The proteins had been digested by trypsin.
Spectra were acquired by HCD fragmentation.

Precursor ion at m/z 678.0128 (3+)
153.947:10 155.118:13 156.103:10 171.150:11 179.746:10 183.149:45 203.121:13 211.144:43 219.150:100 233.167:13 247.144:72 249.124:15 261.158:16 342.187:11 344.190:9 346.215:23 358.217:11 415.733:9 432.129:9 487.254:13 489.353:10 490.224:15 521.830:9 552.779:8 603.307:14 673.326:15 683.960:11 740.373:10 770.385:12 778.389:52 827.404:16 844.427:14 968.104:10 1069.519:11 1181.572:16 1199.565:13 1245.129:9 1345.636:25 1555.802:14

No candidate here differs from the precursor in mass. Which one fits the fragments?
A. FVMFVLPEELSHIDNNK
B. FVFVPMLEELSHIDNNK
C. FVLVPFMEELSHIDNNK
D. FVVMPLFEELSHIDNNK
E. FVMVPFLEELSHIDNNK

Pick D, FVVMPLFEELSHIDNNK. b and y ions that find a matching peak: 7 for A, 8 for B, 7 for C, 12 for D and 9 for E.

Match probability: 99%
Peak annotations: 183.149 internal PL-CO, 211.144 internal PL, 219.150 a2, 247.144 b2, 261.158 y2, 342.187 internal MPL, 346.215 b3, 487.254 internal PLFE, 490.224 y4, 603.307 y5, 673.326 y11^2, 740.373 y6, 778.389 y13^2, 827.404 y7, 1069.519 y9, 1345.636 y11, 1555.802 y13